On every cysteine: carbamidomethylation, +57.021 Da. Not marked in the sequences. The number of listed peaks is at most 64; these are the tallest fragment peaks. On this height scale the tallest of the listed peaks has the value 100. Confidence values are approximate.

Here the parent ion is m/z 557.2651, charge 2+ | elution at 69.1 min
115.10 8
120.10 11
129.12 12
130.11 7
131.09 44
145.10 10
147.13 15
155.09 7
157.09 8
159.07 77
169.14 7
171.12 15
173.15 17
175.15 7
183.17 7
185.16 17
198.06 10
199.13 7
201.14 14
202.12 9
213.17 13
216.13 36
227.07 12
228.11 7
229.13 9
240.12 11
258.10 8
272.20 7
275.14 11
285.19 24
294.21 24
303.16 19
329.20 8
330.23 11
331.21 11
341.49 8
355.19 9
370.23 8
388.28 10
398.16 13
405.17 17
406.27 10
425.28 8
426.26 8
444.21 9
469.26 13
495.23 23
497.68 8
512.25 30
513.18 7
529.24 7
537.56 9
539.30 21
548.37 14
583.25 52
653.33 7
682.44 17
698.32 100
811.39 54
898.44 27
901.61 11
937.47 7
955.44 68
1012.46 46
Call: TGGSLDAW[Dioxidation]FK, probability 90%
Modified residues: dioxidation on W8
Monoisotopic mass: 1112.5138 Da
Precursor mass error: +1.6 ppm
Bond coverage: 9 of 9
Neutral mass: 1112.516 Da
Peak labels: imm. F = 120.10, y1-H2O = 129.12, a2 = 131.09, y1 = 147.13, b2 = 159.07, b3-H2O = 198.06, b3 = 216.13, a4 = 275.14, b4-H2O = 285.19, y2 = 294.21, b4 = 303.16, b5-H2O = 398.16, y3-NH3 = 495.23, y3 = 512.25, p-H2O^2 = 548.37, y4 = 583.25, y5 = 698.32, y6 = 811.39, y7 = 898.44, y8-H2O = 937.47, y8 = 955.44, y9 = 1012.46

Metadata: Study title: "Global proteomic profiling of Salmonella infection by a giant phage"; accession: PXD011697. The material is from Salmonella phage SPN3US. Conditions of this sample: material: cells; medium: M9CA medium with glucose. Proteins were subjected to digestion with trypsin. Measured on Orbitrap Fusion Lumos. Expect fragment mass errors of up to 0.5 m/z.